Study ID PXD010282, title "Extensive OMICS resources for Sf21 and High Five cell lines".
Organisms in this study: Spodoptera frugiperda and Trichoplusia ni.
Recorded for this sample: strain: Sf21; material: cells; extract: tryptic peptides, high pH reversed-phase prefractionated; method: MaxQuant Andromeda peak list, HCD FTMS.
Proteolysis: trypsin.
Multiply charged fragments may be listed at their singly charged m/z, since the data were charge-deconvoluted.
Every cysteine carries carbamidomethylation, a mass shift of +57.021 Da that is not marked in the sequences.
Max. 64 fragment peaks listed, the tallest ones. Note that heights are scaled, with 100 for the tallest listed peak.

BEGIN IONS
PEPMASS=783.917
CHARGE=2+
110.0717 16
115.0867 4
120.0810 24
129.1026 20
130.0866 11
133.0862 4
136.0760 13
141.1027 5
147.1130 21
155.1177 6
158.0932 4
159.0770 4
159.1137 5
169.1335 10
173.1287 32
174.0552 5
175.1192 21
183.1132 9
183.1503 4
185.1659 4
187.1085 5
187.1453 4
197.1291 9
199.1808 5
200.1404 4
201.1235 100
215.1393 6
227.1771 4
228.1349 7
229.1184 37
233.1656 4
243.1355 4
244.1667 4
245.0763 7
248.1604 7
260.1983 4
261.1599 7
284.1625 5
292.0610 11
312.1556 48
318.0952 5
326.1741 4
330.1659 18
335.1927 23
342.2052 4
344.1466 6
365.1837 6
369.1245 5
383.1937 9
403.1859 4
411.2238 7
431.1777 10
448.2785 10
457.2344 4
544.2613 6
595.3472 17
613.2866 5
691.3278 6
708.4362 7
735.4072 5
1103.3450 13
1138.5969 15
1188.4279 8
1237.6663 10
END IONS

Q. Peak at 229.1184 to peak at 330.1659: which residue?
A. Gap of 101.0475 observed, consistent with residue mass 101.0477 for threonine (T).

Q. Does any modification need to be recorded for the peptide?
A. No, nothing to report.

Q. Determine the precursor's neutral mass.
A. First m/z − 1.00728, then × 2: 1565.819 Da.

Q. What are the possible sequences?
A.
#1 DITVSDDIIFISTK | near certain

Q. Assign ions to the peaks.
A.
120.0810	imm F
129.1026	y1-H2O
130.0866	y1-NH3
147.1130	y1
159.1137	int(VS-CO)
187.1085	int(VS)
187.1453	int(IT-CO)
197.1291	int(IT-H2O)
199.1808	int(II-CO)
201.1235	a2
215.1393	int(IT)
227.1771	int(II)
229.1184	b2
233.1656	int(IF-CO)
248.1604	y2
261.1599	int(IF)
312.1556	b3-H2O
318.0952	int(SDD)
330.1659	b3
335.1927	y3
342.2052	int(DII)
344.1466	int(DDI)
403.1859	int(TVSD)
411.2238	b4-H2O
431.1777	int(SDDI)
448.2785	y4
595.3472	y5
613.2866	b6-H2O
708.4362	y6
1138.5969	y10
1237.6663	y11

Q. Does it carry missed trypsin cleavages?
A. The peptide contains none.